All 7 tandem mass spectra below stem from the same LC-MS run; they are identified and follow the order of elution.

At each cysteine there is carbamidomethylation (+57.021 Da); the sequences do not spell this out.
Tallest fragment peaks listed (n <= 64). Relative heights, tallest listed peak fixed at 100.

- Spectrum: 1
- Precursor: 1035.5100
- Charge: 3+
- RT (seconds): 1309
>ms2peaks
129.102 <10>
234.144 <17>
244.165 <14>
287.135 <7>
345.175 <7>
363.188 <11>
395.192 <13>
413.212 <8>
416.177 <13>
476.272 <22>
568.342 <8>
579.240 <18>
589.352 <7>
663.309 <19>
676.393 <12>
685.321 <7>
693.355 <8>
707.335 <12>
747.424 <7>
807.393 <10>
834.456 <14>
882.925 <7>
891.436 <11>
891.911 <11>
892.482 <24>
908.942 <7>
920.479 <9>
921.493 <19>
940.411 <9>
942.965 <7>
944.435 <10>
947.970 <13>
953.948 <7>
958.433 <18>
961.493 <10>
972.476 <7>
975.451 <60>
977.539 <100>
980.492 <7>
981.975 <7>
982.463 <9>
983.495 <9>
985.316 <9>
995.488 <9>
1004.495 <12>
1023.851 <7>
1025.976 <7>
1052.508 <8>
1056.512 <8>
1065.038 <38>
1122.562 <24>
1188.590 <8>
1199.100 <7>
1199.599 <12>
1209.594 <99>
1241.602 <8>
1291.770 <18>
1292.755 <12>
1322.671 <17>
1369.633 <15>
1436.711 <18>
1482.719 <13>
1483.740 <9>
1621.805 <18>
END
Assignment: TGQEYKPGNPPAEIGQNISSNSSASILESK with an M+1 precursor - very likely, 90%
Modifications: none
Formula: C131H211N37O50
Matched intensity: 58%
Bonds covered: 19 of 29
Order not shown by the fragments: T1-Q3, P7-N9, P10-E13, G15-Q16, S20-N21, S29-K30
Ions assigned: {"129.102": "y1-H2O", "234.144": "y2", "287.135": "b3", "345.175": "y3-H2O", "363.188": "y3", "395.192": "int(PPAE)", "413.212": "int(IGQN)", "416.177": "b4", "476.272": "y4", "579.240": "b5", "589.352": "y5", "676.393": "y6", "685.321": "b13²⁺", "707.335": "b6", "747.424": "y7", "834.456": "y8", "891.436": "b17²⁺", "921.493": "y9", "947.970": "b18²⁺", "958.433": "b9-NH3", "975.451": "b9", "1065.038": "y21²⁺", "1122.562": "y11", "1199.100": "y24²⁺", "1199.599": "y24²⁺ iso1", "1209.594": "y12", "1322.671": "y13", "1369.633": "b13", "1436.711": "y14", "1482.719": "b14", "1621.805": "y16"}

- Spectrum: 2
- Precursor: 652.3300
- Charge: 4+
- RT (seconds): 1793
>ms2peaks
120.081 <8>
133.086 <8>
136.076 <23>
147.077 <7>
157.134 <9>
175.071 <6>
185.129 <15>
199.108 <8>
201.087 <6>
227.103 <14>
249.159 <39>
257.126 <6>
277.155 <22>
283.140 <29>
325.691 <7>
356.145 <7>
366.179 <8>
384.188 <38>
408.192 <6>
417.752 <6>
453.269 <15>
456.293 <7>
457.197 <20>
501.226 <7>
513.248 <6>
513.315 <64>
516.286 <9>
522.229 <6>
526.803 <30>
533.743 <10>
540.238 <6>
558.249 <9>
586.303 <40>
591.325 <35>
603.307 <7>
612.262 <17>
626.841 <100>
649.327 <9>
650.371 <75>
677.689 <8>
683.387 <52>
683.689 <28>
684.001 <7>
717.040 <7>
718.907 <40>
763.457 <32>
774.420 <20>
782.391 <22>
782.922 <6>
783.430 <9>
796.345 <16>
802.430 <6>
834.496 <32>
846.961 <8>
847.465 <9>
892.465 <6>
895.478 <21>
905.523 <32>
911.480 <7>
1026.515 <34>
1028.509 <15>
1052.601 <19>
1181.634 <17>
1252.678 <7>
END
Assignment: SSPGQTPEEGAQALAEFAALHGPALR with an M+1 precursor - very likely, 90%
Modifications: none
Formula: C113H177N33O38
Matched intensity: 70%
Bonds covered: 17 of 25
Order not shown by the fragments: P3-Q5, P7-E8, G10-A11, P23-R26
Ions assigned: {"120.081": "immonium F", "147.077": "a2", "157.134": "int(AL-CO)", "175.071": "b2", "185.129": "int(AL)", "199.108": "int(TP)", "201.087": "int(AE)", "227.103": "int(PE)", "257.126": "int(GAQ)", "283.140": "int(PGQ)", "325.691": "y6²⁺", "356.145": "int(PEE)", "384.188": "int(PGQT)", "417.752": "y8²⁺", "453.269": "y9²⁺", "456.293": "y4", "457.197": "b5", "513.315": "y5", "526.803": "y10²⁺", "540.238": "b6-H2O", "558.249": "b6", "591.325": "y11²⁺", "612.262": "int(PEEGAQ)", "626.841": "y12²⁺", "650.371": "y6", "683.387": "y13²⁺", "717.040": "y21³⁺", "718.907": "y14²⁺", "763.457": "y7", "774.420": "y15-NH3²⁺", "782.922": "y15²⁺", "783.430": "y15²⁺ iso1", "834.496": "y8", "846.961": "y17²⁺", "847.465": "y17²⁺ iso1", "905.523": "y9", "911.480": "y18²⁺", "1052.601": "y10", "1181.634": "y11", "1252.678": "y12"}

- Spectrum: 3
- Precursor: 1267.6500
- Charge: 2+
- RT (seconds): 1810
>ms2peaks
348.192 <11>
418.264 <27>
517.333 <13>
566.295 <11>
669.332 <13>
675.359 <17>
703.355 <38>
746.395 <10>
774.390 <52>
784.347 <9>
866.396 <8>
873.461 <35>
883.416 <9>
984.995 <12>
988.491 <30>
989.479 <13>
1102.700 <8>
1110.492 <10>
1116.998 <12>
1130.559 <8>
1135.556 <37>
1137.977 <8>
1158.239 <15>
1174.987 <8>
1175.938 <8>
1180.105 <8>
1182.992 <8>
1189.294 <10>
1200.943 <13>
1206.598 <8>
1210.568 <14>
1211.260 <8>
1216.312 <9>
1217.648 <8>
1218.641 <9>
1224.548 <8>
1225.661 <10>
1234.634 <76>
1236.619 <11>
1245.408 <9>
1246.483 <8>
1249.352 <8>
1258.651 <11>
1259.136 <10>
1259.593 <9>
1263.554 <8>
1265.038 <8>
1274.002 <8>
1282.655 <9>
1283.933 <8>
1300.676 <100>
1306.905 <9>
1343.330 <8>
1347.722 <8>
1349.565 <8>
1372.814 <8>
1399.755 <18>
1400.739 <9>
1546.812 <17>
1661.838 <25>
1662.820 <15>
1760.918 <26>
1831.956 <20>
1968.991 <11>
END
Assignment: AYLFAHAVDFVPSEENNLVGTLK - very likely, 90%
Modifications: none
Formula: C117H176N28O35
Matched intensity: 61%
Bonds covered: 10 of 22
Order not shown by the fragments: A1-L3, F4-A5, P12-L18, G20-K23
Ions assigned: {"348.192": "b3", "418.264": "y4", "517.333": "y5", "566.295": "b5", "675.359": "a6", "703.355": "b6", "746.395": "a7", "774.390": "b7", "873.461": "b8", "984.995": "y18²⁺", "988.491": "b9", "1135.556": "b10", "1234.634": "b11", "1258.651": "precursor-H2O²⁺", "1259.136": "precursor-NH3²⁺", "1282.655": "y12-H2O", "1300.676": "y12", "1399.755": "y13", "1546.812": "y14", "1661.838": "y15", "1760.918": "y16", "1831.956": "y17", "1968.991": "y18"}

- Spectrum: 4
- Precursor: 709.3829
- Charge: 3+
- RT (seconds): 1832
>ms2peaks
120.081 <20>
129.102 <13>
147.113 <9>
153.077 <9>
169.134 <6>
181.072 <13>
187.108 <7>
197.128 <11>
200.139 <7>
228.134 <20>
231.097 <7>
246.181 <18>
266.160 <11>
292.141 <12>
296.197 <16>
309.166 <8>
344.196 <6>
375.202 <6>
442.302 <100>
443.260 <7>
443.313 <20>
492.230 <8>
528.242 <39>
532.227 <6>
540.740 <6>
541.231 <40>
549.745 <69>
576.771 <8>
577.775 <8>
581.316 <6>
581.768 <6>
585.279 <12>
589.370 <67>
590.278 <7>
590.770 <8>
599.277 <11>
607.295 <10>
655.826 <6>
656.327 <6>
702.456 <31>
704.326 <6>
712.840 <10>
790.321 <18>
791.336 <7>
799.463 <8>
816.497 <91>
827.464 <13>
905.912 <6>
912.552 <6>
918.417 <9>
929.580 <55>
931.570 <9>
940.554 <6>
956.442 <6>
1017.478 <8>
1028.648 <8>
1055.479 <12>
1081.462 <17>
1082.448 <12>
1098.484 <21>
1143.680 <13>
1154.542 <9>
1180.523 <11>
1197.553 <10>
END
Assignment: (+43.01)-HKPAFTEEDVLNIFPVVK - near certain, 99%
Modifications: carbamylation on the N-terminus
Formula: C99H152N24O28
Matched intensity: 77%
Bonds covered: 11 of 17
Order not shown by the fragments: P3-E8, P15-V16
Ions assigned: {"120.081": "immonium F", "129.102": "y1-H2O", "147.113": "y1", "153.077": "a1", "169.134": "int(PV-CO)", "181.072": "b1", "197.128": "int(PV)", "200.139": "int(LN-CO)", "228.134": "int(LN)", "231.097": "int(TE)", "246.181": "y2", "292.141": "b2-NH3", "296.197": "int(PVV)", "309.166": "b2", "344.196": "int(FPV)", "375.202": "int(NIF)", "442.302": "y4", "492.230": "b8²⁺", "540.740": "b9-H2O²⁺", "541.231": "b9-NH3²⁺", "549.745": "b9²⁺", "589.370": "y5", "590.278": "b10-H2O²⁺", "590.770": "b10-NH3²⁺", "599.277": "b10²⁺", "607.295": "b5-NH3", "655.826": "b11²⁺", "656.327": "b11²⁺ iso1", "702.456": "y6", "704.326": "b12-NH3²⁺", "712.840": "b12²⁺", "799.463": "y7-NH3", "816.497": "y7", "912.552": "y8-NH3", "929.580": "y8", "1028.648": "y9", "1081.462": "b9-NH3", "1098.484": "b9", "1143.680": "y10", "1180.523": "b10-NH3", "1197.553": "b10"}

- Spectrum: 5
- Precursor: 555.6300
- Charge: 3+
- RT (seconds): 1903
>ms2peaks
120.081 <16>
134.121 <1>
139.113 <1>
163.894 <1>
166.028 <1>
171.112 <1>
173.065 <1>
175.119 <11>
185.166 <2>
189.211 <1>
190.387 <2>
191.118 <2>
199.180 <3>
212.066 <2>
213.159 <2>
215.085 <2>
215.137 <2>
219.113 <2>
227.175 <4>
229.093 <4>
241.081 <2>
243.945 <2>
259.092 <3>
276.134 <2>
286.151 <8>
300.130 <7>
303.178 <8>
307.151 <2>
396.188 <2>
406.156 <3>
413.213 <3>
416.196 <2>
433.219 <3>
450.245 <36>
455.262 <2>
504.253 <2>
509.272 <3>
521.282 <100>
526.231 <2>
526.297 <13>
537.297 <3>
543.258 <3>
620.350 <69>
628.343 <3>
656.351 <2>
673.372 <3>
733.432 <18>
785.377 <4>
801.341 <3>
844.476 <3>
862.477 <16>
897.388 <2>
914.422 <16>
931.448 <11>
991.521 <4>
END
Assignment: LLNNAFEELVAFQR with an M+1 precursor - very likely, 90%
Modifications: none
Formula: C76H118N20O22
Matched intensity: 89%
Bonds covered: 11 of 13
Order not shown by the fragments: none
Ions assigned: {"120.081": "immonium F", "171.112": "int(VA)", "175.119": "y1", "185.166": "int(LV-CO)", "191.118": "int(AF-CO)", "199.180": "a2", "213.159": "int(LV)", "219.113": "int(AF)", "227.175": "b2", "229.093": "int(NN)", "241.081": "int(EE-H2O)", "259.092": "int(EE)", "276.134": "int(FQ)", "286.151": "y2-NH3", "300.130": "int(NNA)", "303.178": "y2", "413.213": "int(LNNA)", "433.219": "y3-NH3", "450.245": "y3", "455.262": "b4", "504.253": "y4-NH3", "509.272": "b5-NH3", "521.282": "y4", "526.297": "b5", "620.350": "y5", "673.372": "b6", "733.432": "y6", "785.377": "b7-NH3", "862.477": "y7", "914.422": "b8-NH3", "931.448": "b8", "991.521": "y8"}

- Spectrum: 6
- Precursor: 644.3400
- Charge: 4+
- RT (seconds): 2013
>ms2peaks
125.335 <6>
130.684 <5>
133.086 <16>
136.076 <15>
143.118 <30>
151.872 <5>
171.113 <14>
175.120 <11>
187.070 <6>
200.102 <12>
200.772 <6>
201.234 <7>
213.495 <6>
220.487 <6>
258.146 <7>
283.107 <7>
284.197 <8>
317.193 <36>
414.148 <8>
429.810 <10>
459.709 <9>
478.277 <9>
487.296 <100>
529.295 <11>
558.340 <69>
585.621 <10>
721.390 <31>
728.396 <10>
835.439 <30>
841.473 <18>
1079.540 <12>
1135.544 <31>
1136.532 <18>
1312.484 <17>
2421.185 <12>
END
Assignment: AVSSAIAQLLGEVAQGNENYAGIAAR with an M+1 precursor - very likely, 85%
Modifications: none
Formula: C110H181N33O38
Matched intensity: 72%
Bonds covered: 12 of 25
Order not shown by the fragments: A1-V2, S4-I6, A7-Q8, L10-Q15, G16-E18, G22-I23
Ions assigned: {"136.076": "immonium Y", "143.118": "a2", "171.113": "b2", "175.120": "y1", "187.070": "int(GE)", "200.102": "int(AQ)", "258.146": "b3", "284.197": "int(LLG)", "317.193": "y3", "487.296": "y5", "529.295": "b6", "558.340": "y6", "721.390": "y7", "728.396": "b8", "835.439": "y8", "841.473": "b9", "1135.544": "y11"}

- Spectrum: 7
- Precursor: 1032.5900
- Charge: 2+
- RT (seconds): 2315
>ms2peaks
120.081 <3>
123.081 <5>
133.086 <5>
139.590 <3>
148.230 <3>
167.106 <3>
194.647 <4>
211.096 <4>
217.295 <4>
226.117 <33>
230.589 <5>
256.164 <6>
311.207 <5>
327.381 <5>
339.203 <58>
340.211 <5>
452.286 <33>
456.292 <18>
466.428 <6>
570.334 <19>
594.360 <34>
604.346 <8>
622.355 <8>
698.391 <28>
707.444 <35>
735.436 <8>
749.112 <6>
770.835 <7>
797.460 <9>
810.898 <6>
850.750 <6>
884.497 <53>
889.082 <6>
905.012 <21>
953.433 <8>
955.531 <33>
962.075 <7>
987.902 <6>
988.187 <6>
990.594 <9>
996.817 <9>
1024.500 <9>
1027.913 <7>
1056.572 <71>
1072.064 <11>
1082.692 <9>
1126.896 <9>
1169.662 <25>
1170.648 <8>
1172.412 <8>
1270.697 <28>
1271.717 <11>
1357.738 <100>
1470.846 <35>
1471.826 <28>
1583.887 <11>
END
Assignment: (+43.01)-VLPQLISTITASVQNPALR - near certain, 99%
Modifications: carbamylation on the N-terminus
Formula: C91H158N26O28
Matched intensity: 69%
Bonds covered: 13 of 18
Order not shown by the fragments: V1-L2, P3-Q4, P16-R19
Ions assigned: {"226.117": "int(PQ)", "256.164": "b2", "339.203": "int(LPQ)", "452.286": "int(LPQL)", "456.292": "y4", "570.334": "y5", "594.360": "b5", "698.391": "y6", "707.444": "b6", "797.460": "y7", "884.497": "y8", "905.012": "y17²⁺", "955.531": "y9", "990.594": "b9-H2O", "1056.572": "y10", "1169.662": "y11", "1270.697": "y12", "1357.738": "y13", "1583.887": "y15"}

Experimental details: Species sampled: Homo sapiens. Digestion of the proteins employed trypsin. Note that fragmentation was by HCD.